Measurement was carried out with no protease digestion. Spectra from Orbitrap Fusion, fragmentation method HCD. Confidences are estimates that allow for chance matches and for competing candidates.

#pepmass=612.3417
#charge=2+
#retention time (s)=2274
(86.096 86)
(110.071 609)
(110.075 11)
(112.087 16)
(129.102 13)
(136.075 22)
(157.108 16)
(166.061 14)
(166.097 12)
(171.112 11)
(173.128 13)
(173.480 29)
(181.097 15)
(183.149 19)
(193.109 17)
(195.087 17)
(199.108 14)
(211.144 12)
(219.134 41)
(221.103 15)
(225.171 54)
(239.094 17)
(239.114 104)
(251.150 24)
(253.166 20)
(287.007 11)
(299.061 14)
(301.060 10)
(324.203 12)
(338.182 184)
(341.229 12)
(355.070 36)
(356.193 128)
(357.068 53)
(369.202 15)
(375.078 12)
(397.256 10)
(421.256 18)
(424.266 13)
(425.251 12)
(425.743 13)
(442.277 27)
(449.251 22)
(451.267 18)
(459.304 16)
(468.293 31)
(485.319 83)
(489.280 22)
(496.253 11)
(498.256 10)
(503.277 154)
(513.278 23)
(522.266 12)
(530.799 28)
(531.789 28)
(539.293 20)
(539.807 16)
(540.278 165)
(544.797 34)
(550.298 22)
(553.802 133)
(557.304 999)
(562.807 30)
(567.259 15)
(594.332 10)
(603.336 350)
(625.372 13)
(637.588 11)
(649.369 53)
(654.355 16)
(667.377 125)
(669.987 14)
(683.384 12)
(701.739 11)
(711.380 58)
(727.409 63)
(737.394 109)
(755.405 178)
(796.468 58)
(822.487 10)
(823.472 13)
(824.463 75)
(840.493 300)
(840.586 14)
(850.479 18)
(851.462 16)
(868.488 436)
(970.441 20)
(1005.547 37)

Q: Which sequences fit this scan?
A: RIATDPTIHTV
ID confidence: high

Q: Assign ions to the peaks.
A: b_5+ = 557.304, H immonium = 110.071, b_8+ = 868.488, precursor-H2O++ = 603.336, a_8+ = 840.493, y_3-H2O+ = 338.182, b_7+ = 755.405, b_5-NH3+ = 540.278, b_9++ = 503.277, b_10++ = 553.802, y_3+ = 356.193, y_6+ = 667.377, b_7-H2O+ = 737.394, internal HT = 239.114, L/I immonium = 86.096, a_7+ = 727.409, y_6-H2O+ = 649.369, y_2+ = 219.134, b_9+ = 1005.547, b_10-H2O++ = 544.797, b_4+ = 442.277, internal IH = 251.150, internal PTIH = 449.251, internal PTIHT = 550.298, b_5-H2O+ = 539.293, b_2-NH3+ = 253.166, y_4-H2O+ = 451.267, b_8-H2O+ = 850.479, b_6+ = 654.355, R-NH3 immonium = 112.087, b_8-NH3+ = 851.462, b_7-H2O++ = 369.202, internal PT-H2O = 181.097, internal HT-H2O = 221.103, internal PT = 199.108, b_4-H2O+ = 424.266, b_8-H2O++ = 425.743, b_4-NH3+ = 425.251, b_3-NH3+ = 324.203, b_3+ = 341.229, internal PT-CO = 171.112

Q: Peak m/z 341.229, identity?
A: Peak at m/z 341.229, assigned b_3+: the first 3 residues (RIA), charge 1+.

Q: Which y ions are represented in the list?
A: y2, y3 and y6.